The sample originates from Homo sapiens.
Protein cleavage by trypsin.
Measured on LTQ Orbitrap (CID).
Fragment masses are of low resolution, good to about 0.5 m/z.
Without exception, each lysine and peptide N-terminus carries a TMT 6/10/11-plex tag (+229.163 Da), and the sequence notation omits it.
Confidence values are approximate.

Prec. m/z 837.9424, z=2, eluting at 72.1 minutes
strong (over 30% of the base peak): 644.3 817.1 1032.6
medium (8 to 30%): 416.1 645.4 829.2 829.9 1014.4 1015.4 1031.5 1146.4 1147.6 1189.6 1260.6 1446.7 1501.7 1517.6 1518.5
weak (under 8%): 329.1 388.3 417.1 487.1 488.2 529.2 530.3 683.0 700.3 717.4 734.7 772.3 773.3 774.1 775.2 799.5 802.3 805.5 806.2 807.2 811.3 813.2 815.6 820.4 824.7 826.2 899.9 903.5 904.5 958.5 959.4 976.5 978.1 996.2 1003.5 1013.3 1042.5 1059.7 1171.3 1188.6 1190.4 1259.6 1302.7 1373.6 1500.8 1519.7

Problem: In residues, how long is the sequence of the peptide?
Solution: Residues: 11.

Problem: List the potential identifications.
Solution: WLDQWTELAQR (99%)

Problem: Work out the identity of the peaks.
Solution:
m/z 388.3: a(1)
m/z 416.1: b(1)
m/z 487.1: y(4)
m/z 529.2: b(2)
m/z 530.3: b(2) iso1
m/z 644.3: b(3)
m/z 645.4: b(3) iso1
m/z 700.3: y(6)-NH3
m/z 717.4: y(6)
m/z 772.3: b(4)
m/z 773.3: b(4) iso1
m/z 829.2: p-H2O^2
m/z 829.9: p-NH3^2
m/z 903.5: y(7)
m/z 958.5: b(5)
m/z 1014.4: y(8)-NH3
m/z 1031.5: y(8)
m/z 1042.5: b(6)-NH3
m/z 1146.4: y(9)
m/z 1188.6: b(7)
m/z 1259.6: y(10)
m/z 1500.8: b(10)